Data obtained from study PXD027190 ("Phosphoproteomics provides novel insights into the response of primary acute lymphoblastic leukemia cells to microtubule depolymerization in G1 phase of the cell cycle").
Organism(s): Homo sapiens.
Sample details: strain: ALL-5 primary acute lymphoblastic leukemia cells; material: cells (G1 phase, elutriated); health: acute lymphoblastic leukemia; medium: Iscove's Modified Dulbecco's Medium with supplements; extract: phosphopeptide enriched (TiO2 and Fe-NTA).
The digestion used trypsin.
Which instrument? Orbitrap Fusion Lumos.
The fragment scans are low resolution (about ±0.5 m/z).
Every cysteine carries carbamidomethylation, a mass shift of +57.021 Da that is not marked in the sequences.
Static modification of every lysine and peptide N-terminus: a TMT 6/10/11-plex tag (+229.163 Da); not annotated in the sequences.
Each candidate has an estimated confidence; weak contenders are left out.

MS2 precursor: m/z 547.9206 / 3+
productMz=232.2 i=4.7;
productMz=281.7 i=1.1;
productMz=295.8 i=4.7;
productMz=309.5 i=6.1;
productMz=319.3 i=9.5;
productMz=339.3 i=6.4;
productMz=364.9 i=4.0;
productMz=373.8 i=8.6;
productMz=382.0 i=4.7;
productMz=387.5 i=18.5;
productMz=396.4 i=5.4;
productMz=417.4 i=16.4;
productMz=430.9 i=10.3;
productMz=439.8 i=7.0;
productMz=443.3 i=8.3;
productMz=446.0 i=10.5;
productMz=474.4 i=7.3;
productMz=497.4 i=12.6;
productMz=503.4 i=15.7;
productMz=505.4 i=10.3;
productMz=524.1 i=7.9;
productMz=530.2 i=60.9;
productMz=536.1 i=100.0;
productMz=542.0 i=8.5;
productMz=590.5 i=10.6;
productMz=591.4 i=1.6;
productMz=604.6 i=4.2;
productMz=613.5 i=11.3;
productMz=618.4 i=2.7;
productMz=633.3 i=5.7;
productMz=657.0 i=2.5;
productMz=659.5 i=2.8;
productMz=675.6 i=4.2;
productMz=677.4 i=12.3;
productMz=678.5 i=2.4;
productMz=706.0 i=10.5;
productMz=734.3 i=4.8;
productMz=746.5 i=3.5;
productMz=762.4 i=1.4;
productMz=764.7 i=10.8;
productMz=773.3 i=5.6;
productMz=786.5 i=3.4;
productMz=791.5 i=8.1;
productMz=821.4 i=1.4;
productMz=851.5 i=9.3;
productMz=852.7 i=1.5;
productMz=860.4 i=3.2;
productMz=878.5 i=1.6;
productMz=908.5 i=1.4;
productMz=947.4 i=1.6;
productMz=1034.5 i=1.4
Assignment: NVFSSSGTS(+79.97)FSGR
Confidence: 60%
Could also be: NVFSSSGTSFS(+79.97)GR 35%
The peaks do not settle the modification site.
Peak annotations, taking the likeliest candidate: 387.5 -> y7-H2O^2, 417.4 -> b6-H2O^2, 677.4 -> b4, 613.5 -> b10-H3PO4^2, 590.5 -> b3, 706.0 -> b11^2, 446.0 -> b7-H2O^2, 505.4 -> b8^2, 430.9 -> y8-H2O^2, 319.3 -> y3, 851.5 -> b6, 542.0 -> precursor-H2O^3, 443.3 -> b2, 791.5 -> y7, 474.4 -> y9-H2O^2, 439.8 -> y8^2, 633.3 -> y5, 396.4 -> y7^2, 734.3 -> y6, 232.2 -> y2, 746.5 -> b5-H2O, 860.4 -> y8-H2O, 659.5 -> b4-H2O, 657.0 -> b11-H3PO4^2, 678.5 -> b4 13C, 878.5 -> y8, 591.4 -> b3 13C, 852.7 -> b6 13C, 908.5 -> b7